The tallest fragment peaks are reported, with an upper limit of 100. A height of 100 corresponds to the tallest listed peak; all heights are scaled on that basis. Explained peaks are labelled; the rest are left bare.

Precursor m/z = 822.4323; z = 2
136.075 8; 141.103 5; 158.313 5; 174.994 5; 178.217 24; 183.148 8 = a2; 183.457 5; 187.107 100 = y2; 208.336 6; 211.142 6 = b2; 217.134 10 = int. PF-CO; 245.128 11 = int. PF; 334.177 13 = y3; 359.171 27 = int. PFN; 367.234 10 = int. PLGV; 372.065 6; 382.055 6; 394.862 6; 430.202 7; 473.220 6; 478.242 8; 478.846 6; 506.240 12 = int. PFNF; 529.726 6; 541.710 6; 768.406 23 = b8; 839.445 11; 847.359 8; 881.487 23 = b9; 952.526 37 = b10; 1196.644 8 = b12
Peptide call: LPLGVC[Carbamidomethyl]AGIAPFNFPA (prob. 0.90)
Modified residues: carbamidomethylation on C6
Chemical formula: C78H118N18O19S
Calculated mass: 1642.8541 Da
Intensity explained: 68%
Backbone bonds with an ion: 7 of 15
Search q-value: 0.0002
Protein: Methylmalonate-semialdehyde/malonate-semialdehyde dehydrogenase [acylating], mitochondrial (ALDH6A1, Q02252)
Position in protein: 174-189
Protein's organism: Homo sapiens
Neutral mass: 1642.850 Da
Termini: one end was not made by the enzyme

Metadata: The analysed material came from Homo sapiens. For digestion, trypsin was used. Spectra were acquired on Orbitrap Fusion Lumos.